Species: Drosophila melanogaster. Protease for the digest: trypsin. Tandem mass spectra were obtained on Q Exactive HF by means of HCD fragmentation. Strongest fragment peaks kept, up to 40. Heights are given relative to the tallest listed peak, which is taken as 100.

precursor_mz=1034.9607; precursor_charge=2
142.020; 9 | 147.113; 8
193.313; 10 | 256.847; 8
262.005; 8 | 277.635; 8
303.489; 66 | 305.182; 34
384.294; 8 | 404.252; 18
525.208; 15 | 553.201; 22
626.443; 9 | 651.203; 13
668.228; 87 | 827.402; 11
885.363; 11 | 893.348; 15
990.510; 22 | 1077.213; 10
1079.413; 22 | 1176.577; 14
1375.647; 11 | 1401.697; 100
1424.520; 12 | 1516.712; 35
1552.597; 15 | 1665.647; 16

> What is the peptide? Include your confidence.
DDANHDPQWSEEQIVSAK
Certainty: very strong

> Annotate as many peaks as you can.
y_1: 147.113
y_3: 305.182
y_4: 404.252
a_5: 525.208
b_5: 553.201
b_6-NH3: 651.203
b_6: 668.228
y_14^2: 827.402
b_8: 893.348
y_9: 990.510
b_9: 1079.413
y_10: 1176.577
y_12: 1401.697
b_12: 1424.520
y_13: 1516.712
b_13: 1552.597
b_14: 1665.647

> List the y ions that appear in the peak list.
y1, y3, y4, y9, y10, y12, y13 and y14.

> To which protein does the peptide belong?
Bifunctional phosphoribosylaminoimidazole carboxylase/phosphoribosylaminoimidazole succinocarboxamide synthetase (Paics, Q9I7S8), residues 137 to 154.